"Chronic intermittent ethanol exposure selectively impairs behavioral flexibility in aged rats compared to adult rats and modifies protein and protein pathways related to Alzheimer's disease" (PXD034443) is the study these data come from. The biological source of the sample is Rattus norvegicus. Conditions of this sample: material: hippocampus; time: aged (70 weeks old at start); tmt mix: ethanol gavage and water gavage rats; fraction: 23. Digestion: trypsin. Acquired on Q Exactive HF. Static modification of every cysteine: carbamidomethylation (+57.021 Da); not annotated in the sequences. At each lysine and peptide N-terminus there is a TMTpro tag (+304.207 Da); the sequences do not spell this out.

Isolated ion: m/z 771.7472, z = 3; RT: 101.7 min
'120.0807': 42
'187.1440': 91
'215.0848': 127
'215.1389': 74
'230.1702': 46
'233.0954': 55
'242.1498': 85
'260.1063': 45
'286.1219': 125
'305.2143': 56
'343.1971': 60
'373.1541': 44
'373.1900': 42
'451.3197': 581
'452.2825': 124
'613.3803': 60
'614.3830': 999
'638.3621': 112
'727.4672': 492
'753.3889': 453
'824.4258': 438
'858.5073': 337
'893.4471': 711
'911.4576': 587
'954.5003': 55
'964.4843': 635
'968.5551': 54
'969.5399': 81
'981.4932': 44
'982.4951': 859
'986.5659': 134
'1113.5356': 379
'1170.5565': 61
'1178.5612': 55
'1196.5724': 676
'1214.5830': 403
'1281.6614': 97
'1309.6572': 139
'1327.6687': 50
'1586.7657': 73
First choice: FWDASAMTLQMLYK (confidence 0.99)
Modified residues: only the fixed ones
Chemical formula: C95[13C]14H167N19[15N]4O27S2
Monoisotopic mass: 2312.2194 Da
Precursor error: +0.1 ppm
Matched intensity: 94%
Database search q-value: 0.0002
Source protein: Syntaxin binding protein 5L (Stxbp5l, D3ZU84)
Protein's organism: Rattus norvegicus
Observed mass: 2312.220 Da
Order not shown by the fragments: none
Ions assigned: {"451.3197": "y1", "614.3830": "y2", "727.4672": "y3", "858.5073": "y4", "986.5659": "y5", "452.2825": "b1", "638.3621": "b2", "753.3889": "b3", "824.4258": "b4", "911.4576": "b5", "982.4951": "b6", "1113.5356": "b7", "1214.5830": "b8", "1327.6687": "b9", "1586.7657": "b11", "969.5399": "y5-NH3", "893.4471": "b5-H2O", "964.4843": "b6-H2O", "1196.5724": "b8-H2O", "1309.6572": "b9-H2O", "954.5003": "a6", "187.1440": "int. TL-CO", "215.0848": "int. MT-H2O", "215.1389": "int. TL", "233.0954": "int. MT", "242.1498": "int. LQ", "260.1063": "int. QM", "343.1971": "int. TLQ", "373.1900": "int. LQM", "120.0807": "F immonium", "305.2143": "intact tag"}